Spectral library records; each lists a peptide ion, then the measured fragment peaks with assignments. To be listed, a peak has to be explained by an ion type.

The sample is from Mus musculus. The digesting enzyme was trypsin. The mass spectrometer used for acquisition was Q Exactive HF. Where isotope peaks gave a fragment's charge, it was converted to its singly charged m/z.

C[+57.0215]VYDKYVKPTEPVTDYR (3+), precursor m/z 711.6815
102.056	33	immonium E
133.044	82	a1
136.076	236	immonium Y
169.134	40	int PV-CO
171.113	86	int PT-CO
175.120	80	y1
181.098	74	int PT-H2O
197.129	43	int PV
199.108	43	int PT
201.124	28	int VT
231.098	24	int TE
232.112	821	a2
260.107	344	b2
310.141	78	int PTE-H2O
328.152	39	int PTE
338.183	999	y2
407.194	38	int YDK
413.204	32	int PVTD
423.170	32	b3
506.263	25	int VYDK
538.199	86	b4
554.257	30	y4
570.257	28	int YDKY
750.380	686	y6
811.347	25	b6-H2O
829.357	92	b6
879.426	70	y7
928.425	88	b7
929.429	88	b7 isotope
980.470	100	y8
1077.525	580	y9
Chance of being right: 0.99